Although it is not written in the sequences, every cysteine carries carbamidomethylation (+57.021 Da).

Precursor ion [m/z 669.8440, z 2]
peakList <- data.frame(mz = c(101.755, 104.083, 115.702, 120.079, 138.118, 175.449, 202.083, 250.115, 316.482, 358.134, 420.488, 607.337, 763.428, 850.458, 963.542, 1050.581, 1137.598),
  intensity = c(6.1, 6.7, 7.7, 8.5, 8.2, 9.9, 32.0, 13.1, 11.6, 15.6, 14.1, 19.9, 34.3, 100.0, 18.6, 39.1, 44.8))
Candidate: NSSSISGVWVFR (99%)
Formula: C60H91N17O18
Calculated mass: 1337.6728 Da
Explained intensity: 80%
Cleavages seen: 6 of 11
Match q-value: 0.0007
Protein: Elongation factor 1-gamma (EEF1G, P26641)
Location: 367-378
Order taken from the database: N1-S2, G7-V8, W9-R12
Fragment assignments: [(850.458, "y7"), (1137.598, "y10"), (1050.581, "y9"), (763.428, "y6"), (202.083, "b2"), (607.337, "y4"), (963.542, "y8"), (358.134, "b4-H2O"), (120.079, "immonium F")]

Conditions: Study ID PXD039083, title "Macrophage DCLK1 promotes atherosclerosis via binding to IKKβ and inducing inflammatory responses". organism=Homo sapiens. Proteolysis was carried out with trypsin. Fragmentation by HCD; spectra measured on Q Exactive Plus.